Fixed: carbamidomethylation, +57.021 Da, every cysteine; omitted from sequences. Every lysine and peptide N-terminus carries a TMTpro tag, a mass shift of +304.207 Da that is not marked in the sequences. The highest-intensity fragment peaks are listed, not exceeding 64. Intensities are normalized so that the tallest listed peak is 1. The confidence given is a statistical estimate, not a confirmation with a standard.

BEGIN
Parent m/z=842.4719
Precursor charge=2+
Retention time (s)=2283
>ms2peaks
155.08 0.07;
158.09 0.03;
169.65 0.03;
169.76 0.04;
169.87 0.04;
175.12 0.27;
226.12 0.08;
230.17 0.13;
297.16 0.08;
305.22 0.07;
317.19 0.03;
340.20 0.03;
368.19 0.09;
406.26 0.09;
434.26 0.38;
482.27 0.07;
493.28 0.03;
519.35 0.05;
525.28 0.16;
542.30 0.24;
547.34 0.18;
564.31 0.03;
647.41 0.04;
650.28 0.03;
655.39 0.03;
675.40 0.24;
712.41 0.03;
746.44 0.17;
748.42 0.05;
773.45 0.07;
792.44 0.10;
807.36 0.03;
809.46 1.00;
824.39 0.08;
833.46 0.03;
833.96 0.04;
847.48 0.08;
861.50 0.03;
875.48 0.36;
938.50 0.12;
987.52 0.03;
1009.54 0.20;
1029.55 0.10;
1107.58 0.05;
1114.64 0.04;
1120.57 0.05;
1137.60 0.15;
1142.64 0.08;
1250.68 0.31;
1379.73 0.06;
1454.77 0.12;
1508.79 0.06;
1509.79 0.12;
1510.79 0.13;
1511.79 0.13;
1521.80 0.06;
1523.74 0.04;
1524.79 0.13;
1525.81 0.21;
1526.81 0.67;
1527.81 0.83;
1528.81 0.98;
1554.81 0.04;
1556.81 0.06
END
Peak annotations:
  809.46 y_9+
  434.26 b_1+
  875.48 b_5+
  1250.68 y_13+
  175.12 y_1+
  675.40 b_3+
  542.30 y_6+
  1009.54 y_11+
  547.34 b_2+
  746.44 b_4+
  525.28 y_6-NH3+
  1137.60 y_12+
  938.50 y_10+
  1029.55 b_7+
  792.44 y_9-NH3+
  406.26 a_1+
  368.19 internal-PGAAA
  1142.64 b_8+
  297.16 internal-PGAA
  847.48 a_5+
  226.12 internal-PGA
  305.22 intact tag
  155.08 internal-PG
  519.35 a_2+
  1120.57 y_12-NH3+
  1114.64 a_8+
  647.41 a_3+
  833.96 precursor-NH3++
  158.09 y_1-NH3+
  493.28 internal-PGLPGA
  317.19 y_3+
  833.46 precursor-H2O++
  712.41 y_8+
  655.39 y_7+
Peptide matches:
- ELQAEPGLPGAAAR, probability 99%
Mods: only the fixed ones
Theoretical neutral mass: 1682.9276 Da
Error: +1.0 ppm
Explained intensity: 53%
Cleavages seen: 10 of 13
Protein: Kinesin-like protein KIF7 (KIF7, Q2M1P5)
Protein's organism: Homo sapiens
Measured neutral mass: 1682.929 Da

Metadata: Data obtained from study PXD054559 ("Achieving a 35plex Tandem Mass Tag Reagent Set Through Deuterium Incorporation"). Sample origin: Homo sapiens. Sample details: material: cells. Enzymatic digestion was performed using trypsin. The data were collected using HCD fragmentation.